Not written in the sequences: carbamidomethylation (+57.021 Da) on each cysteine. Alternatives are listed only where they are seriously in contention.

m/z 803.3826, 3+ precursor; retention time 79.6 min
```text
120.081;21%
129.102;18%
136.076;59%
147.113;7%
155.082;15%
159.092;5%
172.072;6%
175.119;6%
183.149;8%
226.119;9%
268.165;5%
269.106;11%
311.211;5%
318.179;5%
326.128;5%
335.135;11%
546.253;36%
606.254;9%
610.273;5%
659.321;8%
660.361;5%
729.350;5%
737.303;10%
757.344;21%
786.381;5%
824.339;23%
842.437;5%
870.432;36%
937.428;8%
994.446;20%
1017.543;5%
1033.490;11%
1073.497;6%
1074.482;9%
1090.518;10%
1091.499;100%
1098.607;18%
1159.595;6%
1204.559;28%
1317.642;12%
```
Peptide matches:
1. MHGINGFLYGNLPGLSMCQGNK: 99%
Modifications: only the fixed ones
Monoisotopic mass: 2407.1235 Da
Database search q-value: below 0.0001
Species: Dicentrarchus labrax
Order taken from the database: M1-H2, I4-G6, M17-Q19
Assignments: {"147.113": "y1", "318.179": "y3", "737.303": "y6", "824.339": "y7", "937.428": "y8", "994.446": "y9", "1091.499": "y10", "546.253": "y10^2+", "269.106": "b2", "326.128": "b3", "610.273": "b6", "757.344": "b7", "870.432": "b8", "1033.490": "b9", "1090.518": "b10", "1204.559": "b11", "1317.642": "b12", "659.321": "b12^2+", "1074.482": "b20^2+", "129.102": "y1-18", "1073.497": "b10-17", "729.350": "a7", "842.437": "a8", "155.082": "internal PG", "172.072": "internal NG", "268.165": "internal LPG", "335.135": "internal YGN", "120.081": "imm(F)", "136.076": "imm(Y)"}

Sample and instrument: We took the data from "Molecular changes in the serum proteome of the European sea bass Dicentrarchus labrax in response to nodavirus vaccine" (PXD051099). The sample material stems from Dicentrarchus labrax. The sample: material: blood serum. Digested with trypsin. The measurements were made on Orbitrap Exploris 480.